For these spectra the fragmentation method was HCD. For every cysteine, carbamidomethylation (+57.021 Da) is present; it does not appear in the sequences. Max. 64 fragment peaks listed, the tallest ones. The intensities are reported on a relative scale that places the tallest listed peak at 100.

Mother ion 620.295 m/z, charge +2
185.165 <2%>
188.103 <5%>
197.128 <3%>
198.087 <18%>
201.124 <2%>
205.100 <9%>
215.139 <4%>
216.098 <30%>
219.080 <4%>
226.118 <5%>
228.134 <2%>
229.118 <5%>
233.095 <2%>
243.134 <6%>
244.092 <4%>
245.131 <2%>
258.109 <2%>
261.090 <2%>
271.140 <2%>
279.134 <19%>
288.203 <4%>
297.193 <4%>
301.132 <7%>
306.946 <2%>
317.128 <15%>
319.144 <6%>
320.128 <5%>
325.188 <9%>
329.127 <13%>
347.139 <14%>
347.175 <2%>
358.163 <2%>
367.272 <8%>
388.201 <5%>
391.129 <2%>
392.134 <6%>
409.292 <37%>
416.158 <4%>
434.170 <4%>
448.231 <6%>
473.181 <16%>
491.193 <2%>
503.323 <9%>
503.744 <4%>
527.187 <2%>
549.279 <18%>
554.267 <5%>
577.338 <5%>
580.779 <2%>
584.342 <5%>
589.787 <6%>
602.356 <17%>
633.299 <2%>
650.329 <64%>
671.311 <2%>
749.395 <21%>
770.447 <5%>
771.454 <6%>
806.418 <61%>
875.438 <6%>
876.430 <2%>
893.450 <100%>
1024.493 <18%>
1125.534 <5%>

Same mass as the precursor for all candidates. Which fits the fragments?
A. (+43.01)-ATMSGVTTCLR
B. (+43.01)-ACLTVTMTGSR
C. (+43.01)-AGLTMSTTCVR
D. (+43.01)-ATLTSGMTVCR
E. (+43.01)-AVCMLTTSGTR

Best fit: A
Matching the b and y ions to the spectrum gives 13 for A, 1 for B, 1 for C, 3 for D and 1 for E.

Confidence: 99%
Assigned peaks: y2 at 288.203; y3 at 448.231; y4 at 549.279; y5 at 650.329; y6 at 749.395; y7 at 806.418; y8 at 893.450; y9 at 1024.493; y10 at 1125.534; b2 at 216.098; b3 at 347.139; b4 at 434.170; b5 at 491.193; y5-NH3 at 633.299; y8-H2O at 875.438; y8-NH3 at 876.430; y9-H2O++ at 503.744; y10-H2O++ at 554.267; b2-H2O at 198.087; b3-H2O at 329.127; b4-H2O at 416.158; b5-H2O at 473.181; a2 at 188.103; a3 at 319.144; internal-VT at 201.124; internal-TM-CO at 205.100; internal-MS at 219.080; internal-TM at 233.095; internal-TMS at 320.128